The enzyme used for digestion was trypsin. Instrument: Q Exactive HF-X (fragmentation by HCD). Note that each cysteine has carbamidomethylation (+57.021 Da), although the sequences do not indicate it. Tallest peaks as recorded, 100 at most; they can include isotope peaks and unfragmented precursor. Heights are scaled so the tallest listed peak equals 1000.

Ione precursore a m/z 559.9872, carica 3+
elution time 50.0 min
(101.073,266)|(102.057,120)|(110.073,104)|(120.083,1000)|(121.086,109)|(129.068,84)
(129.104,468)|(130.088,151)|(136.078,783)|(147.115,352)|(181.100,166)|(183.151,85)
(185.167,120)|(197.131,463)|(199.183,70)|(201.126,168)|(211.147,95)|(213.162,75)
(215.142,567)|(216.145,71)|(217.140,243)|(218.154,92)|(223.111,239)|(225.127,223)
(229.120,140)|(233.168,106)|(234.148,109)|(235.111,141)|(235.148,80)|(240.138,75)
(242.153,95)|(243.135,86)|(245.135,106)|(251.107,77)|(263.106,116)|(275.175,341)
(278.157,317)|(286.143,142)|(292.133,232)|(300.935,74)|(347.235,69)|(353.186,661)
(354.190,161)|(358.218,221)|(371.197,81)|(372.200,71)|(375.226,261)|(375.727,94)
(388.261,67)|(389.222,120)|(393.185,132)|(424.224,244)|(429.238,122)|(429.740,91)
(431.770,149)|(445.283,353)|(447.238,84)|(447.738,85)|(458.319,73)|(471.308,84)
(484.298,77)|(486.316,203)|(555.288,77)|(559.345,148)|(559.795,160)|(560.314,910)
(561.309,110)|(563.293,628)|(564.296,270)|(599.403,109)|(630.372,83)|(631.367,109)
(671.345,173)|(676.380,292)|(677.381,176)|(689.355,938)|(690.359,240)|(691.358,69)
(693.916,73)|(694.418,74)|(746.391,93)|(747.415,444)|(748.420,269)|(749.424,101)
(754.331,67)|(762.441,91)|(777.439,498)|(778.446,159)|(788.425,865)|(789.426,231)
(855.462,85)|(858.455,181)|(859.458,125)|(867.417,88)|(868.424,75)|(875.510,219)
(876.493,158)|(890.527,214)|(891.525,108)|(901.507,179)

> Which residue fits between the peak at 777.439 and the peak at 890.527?
Peak-to-peak difference 113.088; matches leucine or isoleucine (L/I), residue mass 113.084.

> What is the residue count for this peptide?
Peptide length = 15 residues.

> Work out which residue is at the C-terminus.
K (lysine).

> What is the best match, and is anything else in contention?
YQKPLFIVEN[Deamidated]GLGAK (prob. 0.98)

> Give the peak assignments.
101.073 Q immonium | 102.057 E immonium | 120.083 F immonium | 121.086 F immonium M+1 | 129.104 y1-H2O | 130.088 y1-NH3 | 136.078 Y immonium | 147.115 y1 | 201.126 y2-NH3 | 218.154 y2 | 242.153 int. LGA | 275.175 y3 | 286.143 int. N[Deamidated]GL | 292.133 b2 | 358.218 int. PLF | 388.261 y4 | 389.222 b6++ | 445.283 y5 | 486.316 int. KPLF | 630.372 b5 | 671.345 y7-H2O | 689.355 y7 | 690.359 y7 M+1 | 691.358 y7 M+2 | 693.916 y13++ | 694.418 y13++ M+1 | 777.439 b6 | 778.446 b6 M+1 | 788.425 y8 | 789.426 y8 M+1 | 890.527 b7 | 891.525 b7 M+1 | 901.507 y9